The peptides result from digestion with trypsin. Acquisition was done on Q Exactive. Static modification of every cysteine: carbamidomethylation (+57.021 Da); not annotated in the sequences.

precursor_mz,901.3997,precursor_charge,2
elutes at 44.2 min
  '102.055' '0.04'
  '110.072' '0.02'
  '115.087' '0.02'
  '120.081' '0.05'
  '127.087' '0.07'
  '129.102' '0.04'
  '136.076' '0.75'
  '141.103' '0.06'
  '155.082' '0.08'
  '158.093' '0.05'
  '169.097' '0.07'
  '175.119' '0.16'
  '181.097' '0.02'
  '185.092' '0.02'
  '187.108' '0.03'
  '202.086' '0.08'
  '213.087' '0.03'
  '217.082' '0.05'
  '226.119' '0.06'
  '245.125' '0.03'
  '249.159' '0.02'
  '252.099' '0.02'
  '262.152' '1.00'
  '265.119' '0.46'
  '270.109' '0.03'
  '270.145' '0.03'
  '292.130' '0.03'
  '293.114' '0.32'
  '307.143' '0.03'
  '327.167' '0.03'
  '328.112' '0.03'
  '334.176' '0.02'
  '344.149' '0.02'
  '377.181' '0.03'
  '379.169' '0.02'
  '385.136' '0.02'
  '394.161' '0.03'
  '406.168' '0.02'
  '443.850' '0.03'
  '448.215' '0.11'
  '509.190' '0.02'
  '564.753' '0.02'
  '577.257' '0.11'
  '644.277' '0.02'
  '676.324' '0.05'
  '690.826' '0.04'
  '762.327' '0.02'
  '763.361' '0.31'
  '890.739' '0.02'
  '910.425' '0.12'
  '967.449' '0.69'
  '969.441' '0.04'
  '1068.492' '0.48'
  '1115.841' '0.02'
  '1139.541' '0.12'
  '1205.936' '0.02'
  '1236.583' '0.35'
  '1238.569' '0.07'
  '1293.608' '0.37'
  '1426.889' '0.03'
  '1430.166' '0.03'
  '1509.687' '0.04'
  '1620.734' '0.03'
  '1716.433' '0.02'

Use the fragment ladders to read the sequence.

With m/z 901.3997 and charge 2+, the precursor has a neutral mass of 1800.785 Da.

Reading the y ions from the C-terminus, with water plus a proton (19.018) as the start:
y1 175.119: +156.101 = R
y2 262.152: +87.033 = S
y3 377.181: +115.029 = D
y4 448.215: +71.034 = A
y5 577.257: +129.042 = E
y6 676.324: +99.067 = V
y7 763.361: +87.037 = S
y8 910.425: +147.064 = F
y9 967.449: +57.024 = G
y10 1068.492: +101.043 = T
y11 1139.541: +71.049 = A
y12 1236.583: +97.042 = P
y13 1293.608: +57.025 = G
y15 1509.687: +216.079 = a gap consistent with D + T, or E + S
What remains between the final y ion and the whole peptide (MH+)? 292.11 = a gap consistent with E + Y

b ladder (N-terminus first), start = proton (1.007):
b2 293.114: +292.107 = a gap consistent with E + Y
b3 394.161: +101.047 = T
b4 509.190: +115.029 = D

What the steps support is {292.107}TDGPATGFSVEADSR; they leave the rest open.

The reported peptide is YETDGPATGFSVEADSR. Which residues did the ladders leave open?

292.107 = YE (calculated 292.106)
Peptide mass: 1800.780 Da (calculated).

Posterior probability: 99%
Peak annotations:
imm(E): 102.06
imm(F): 120.08
internal GP-CO: 127.09
imm(Y): 136.08
internal PA-CO: 141.10
internal GP: 155.08
y1-NH3: 158.09
internal PA: 169.10
y1: 175.12
internal SV: 187.11
internal TD: 217.08
internal GPA: 226.12
y2-NH3: 245.13
y2: 262.15
a2: 265.12
internal DGP: 270.11
internal PAT: 270.15
internal GFS: 292.13
b2: 293.11
internal GPAT: 327.17
internal FSV: 334.18
y3: 377.18
b3: 394.16
y4: 448.22
b4: 509.19
y5: 577.26
y6: 676.32
y7: 763.36
y8: 910.43
y9: 967.45
y10: 1068.49
y11: 1139.54
y12: 1236.58
y13: 1293.61
y15: 1509.69
y16-H2O: 1620.73